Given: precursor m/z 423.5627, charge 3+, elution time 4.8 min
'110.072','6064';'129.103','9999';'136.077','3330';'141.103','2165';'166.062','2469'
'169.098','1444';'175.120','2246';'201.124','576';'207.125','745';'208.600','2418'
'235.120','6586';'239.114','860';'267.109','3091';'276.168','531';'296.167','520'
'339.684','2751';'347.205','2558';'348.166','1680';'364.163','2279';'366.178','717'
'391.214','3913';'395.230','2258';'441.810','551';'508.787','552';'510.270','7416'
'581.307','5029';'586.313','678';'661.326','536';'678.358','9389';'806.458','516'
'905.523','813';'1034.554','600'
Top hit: PHEVKPAYATR
Probability: 99%
Close rivals: -
PTMs: none
Error: -0.8 ppm
Matched intensity: 77%
Residues the ladder does not order: none
Explained peaks: 175.120: y1, 276.168: y2, 347.205: y3, 510.270: y4, 581.307: y5, 678.358: y6, 339.684: y6²⁺, 806.458: y7, 905.523: y8, 586.313: y10²⁺, 391.214: y10³⁺, 235.120: b2, 364.163: b3, 296.167: b5²⁺, 508.787: y9-H2O²⁺, 207.125: a2, 141.103: internal PA-CO, 169.098: internal PA, 239.114: internal HE-CO, 267.109: internal HE, 348.166: internal HEV-H2O, 366.178: internal HEV, 110.072: imm H, 136.077: imm Y

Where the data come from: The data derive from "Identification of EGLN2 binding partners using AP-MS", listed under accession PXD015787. Sampled organism(s): Homo sapiens. The sample: material: cell lysate GST pull-down; extract: GST affinity purification, tryptic peptides. Protease used: trypsin. Instrument: Q Exactive; fragmentation: HCD.